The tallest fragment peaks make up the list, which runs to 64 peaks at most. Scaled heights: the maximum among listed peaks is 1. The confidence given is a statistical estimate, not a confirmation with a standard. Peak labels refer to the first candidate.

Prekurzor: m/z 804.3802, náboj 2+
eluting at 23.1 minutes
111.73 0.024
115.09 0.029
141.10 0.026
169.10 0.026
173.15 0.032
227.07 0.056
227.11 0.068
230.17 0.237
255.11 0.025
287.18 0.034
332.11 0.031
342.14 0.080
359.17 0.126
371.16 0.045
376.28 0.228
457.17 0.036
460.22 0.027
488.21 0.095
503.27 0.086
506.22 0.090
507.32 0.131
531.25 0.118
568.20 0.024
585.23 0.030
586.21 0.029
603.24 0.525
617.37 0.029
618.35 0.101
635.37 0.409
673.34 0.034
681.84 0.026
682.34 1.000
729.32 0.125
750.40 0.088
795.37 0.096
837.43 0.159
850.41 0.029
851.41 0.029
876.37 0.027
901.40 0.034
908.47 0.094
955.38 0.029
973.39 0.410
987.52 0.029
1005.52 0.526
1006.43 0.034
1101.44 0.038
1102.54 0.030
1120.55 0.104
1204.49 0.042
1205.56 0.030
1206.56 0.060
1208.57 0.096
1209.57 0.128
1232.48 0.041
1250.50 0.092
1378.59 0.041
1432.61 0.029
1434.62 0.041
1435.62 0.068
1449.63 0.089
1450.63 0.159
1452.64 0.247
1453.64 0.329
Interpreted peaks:
376.28: y1 +K[TMT6plex]
507.32: y2 +M
635.37: y3 +Q
750.40: y4 +D
837.43: y5 +S
908.47: y6 +A
1005.52: y7 +P
503.27: y7++
1120.55: y8 +D
682.34: y10++ +SR
332.11: b3 +[Acetyl]-SDS
488.21: b4 +R
603.24: b5 +D
973.39: b9
1101.44: b10 +Q
1232.48: b11 +M
617.37: y3-H2O
618.35: y3-NH3
987.52: y7-H2O
1102.54: y8-H2O
673.34: y10-H2O++
227.07: b2-H2O
585.23: b5-H2O
586.21: b5-NH3
955.38: b9-H2O
460.22: a4
1204.49: a11
795.37: prec-H2O++
141.10: int(PA-CO)
169.10: int(PA)
359.17: int(DSR)
371.16: int(DPAS)
230.17: whole tag
Possible peptides:
- [Acetyl]-SDSRDPASDQMK[TMT6plex] | almost certain
Modifications: acetylation on the N-terminus and a TMT 6/10/11-plex tag on K12
Species: Mus musculus
Neutral mass: 1606.746 Da

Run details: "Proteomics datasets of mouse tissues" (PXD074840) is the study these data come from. Sample from Mus musculus. Cleavage enzyme: trypsin. Recorded with HCD fragmentation (instrument: Orbitrap Exploris 240).